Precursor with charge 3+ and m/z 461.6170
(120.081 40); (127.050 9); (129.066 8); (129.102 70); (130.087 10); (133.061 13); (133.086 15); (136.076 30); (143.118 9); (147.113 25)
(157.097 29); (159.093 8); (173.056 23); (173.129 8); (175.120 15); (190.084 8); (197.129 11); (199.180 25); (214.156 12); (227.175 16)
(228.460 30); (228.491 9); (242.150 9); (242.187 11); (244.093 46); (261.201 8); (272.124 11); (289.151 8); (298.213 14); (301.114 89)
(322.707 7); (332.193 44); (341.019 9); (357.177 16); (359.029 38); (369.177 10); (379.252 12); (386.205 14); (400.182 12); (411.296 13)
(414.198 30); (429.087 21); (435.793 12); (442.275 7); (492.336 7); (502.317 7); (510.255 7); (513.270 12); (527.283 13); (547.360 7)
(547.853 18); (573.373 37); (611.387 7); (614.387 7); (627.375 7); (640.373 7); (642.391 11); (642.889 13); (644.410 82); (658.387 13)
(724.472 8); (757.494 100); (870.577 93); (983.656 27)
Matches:
  VGDQILLAIKGQK - 0.99
Formula: C62H111N17O18
Share of listed intensity explained: 70%
Bonds covered: 10 of 12
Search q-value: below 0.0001
Protein: Large ribosomal subunit protein uL14m (MRPL14, Q6P1L8)
Taxon: Homo sapiens
Precursor neutral mass: 1381.829 Da
Fragment assignments:
y1	147.113
y3	332.193
y5	573.373
y6	644.410
y6++	322.707
y7	757.494
y7++	379.252
y8	870.577
y8++	435.793
y9	983.656
y9++	492.336
y12++	642.391
b2	157.097
b3	272.124
b4	400.182
b5	513.270
y1-NH3	130.087
y4-H2O	442.275
y10-NH3++	547.853
a2	129.102
internal GD	173.056
internal IL-CO	199.180
internal QI-CO	214.156
internal IL	227.175
internal QI	242.150
internal IK	242.187
internal DQ	244.093
internal LLA	298.213
internal GDQ	301.114
internal DQI	357.177
internal ILLA	411.296
internal GDQI	414.198
y12++ 13C	642.889

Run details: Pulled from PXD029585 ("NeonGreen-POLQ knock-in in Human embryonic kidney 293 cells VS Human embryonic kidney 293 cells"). Organism(s): Homo sapiens. Protein cleavage by trypsin. Fragment spectra were generated by HCD and measured on Orbitrap Exploris 480.